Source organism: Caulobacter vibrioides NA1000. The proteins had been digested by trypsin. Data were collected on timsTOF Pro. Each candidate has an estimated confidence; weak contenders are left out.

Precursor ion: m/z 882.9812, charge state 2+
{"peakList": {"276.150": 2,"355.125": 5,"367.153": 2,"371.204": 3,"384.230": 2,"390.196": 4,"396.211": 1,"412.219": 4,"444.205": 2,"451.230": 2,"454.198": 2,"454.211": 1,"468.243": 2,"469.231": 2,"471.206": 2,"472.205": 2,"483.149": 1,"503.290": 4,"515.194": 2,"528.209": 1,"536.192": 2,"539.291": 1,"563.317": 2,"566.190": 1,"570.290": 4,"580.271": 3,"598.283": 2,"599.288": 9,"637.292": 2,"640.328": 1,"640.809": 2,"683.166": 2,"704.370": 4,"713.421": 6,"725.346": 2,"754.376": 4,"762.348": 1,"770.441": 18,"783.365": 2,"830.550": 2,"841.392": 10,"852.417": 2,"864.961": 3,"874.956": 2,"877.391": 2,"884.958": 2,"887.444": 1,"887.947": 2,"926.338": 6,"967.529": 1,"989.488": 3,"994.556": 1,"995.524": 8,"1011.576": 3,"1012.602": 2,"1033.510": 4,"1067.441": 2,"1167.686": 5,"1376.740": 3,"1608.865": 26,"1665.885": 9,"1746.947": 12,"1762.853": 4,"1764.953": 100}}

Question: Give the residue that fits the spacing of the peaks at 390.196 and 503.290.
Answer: Difference 113.094, in line with leucine or isoleucine (L/I) (residue mass 113.084).

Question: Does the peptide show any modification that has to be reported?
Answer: No reportable modification.

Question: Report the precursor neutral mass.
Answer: Applying (m/z − 1.00728) × 2 yields 1763.948 Da.

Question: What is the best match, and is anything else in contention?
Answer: VGPGTGEGVQIGPLINEK
Assignment confidence: 0.99

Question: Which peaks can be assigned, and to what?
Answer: 276.150 y2+ | 390.196 y3+ | 412.219 b5+ | 451.230 b6-H2O+ | 503.290 y4+ | 570.290 a7+ | 580.271 b7-H2O+ | 598.283 b7+ | 637.292 b8-H2O+ | 713.421 y6+ | 754.376 b9+ | 770.441 y7+ | 967.529 a11+ | 994.556 y9-NH3+ | 995.524 b11+ | 1011.576 y9+ | 1167.686 y11+ | 1608.865 y16+ | 1665.885 y17+ | 1764.953 precursor+

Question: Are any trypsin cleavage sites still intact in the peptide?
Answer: No site was missed.